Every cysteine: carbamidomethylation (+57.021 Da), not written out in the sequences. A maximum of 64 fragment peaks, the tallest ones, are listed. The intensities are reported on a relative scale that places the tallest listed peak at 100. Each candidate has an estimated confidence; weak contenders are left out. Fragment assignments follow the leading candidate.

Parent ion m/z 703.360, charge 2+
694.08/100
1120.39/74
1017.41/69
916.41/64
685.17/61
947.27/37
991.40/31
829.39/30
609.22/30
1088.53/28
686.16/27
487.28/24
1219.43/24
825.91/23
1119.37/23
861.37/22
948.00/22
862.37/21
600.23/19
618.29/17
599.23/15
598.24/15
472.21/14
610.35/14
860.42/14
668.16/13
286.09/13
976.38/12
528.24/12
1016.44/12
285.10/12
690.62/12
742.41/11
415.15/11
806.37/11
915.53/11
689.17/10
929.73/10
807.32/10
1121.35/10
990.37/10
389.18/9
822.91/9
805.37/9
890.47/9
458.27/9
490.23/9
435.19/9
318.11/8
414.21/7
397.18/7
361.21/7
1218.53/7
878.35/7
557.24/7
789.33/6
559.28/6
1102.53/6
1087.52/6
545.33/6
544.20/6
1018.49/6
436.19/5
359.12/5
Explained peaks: {"y2 +MK[+8.0142]": 286.09, "y3 +E": 415.15, "y4 +I": 528.24, "y6 +DV": 742.41, "y7 +S": 829.39, "y8 +S": 916.41, "y9 +T": 1017.41, "y10 +A": 1088.53, "y11 2+ +F": 618.29, "b3 +LGF": 318.11, "b4 +A": 389.18, "b5 +T": 490.23, "b9": 878.35, "b10 +I": 991.40, "b11 +E": 1120.39, "y3-H2O": 397.18, "y11-NH3": 1218.53, "b5-H2O": 472.21, "b6-H2O": 559.28, "b9-H2O": 860.42, "b11-H2O": 1102.53, "a4": 361.21, "y5-H2O or y11-H2O 2+": 609.22, "precursor-H2O 2+": 694.08, "y9 isotope": 1018.49, "b11 isotope": 1121.35}
Match: LGFATSSDVIEMK[+8.0142]
Conf.: very high, 99%
PTMs: a heavy SILAC label on K13
Calculated monoisotopic mass: 1404.7050 Da
Intensity explained: 52%
Backbone bonds with an ion: 9 of 12
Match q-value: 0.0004
Source protein: Exosome RNA helicase MTR4 (MTREX, P42285)
Protein positions: 861-873
Organism: Homo sapiens
Order not fixed by the main ion series: L1-G2, D8-V9, M12-K13

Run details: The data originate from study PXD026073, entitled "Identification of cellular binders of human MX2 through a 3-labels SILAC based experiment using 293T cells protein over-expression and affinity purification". In terms of species, the sample is from Homo sapiens. Sample conditions: strain: 293T; material: cell lysate; extract: streptavidin affinity purification. The digestion used trypsin. The instrument in this experiment was LTQ Orbitrap Velos. Fragment masses are of low resolution, good to about 0.5 m/z.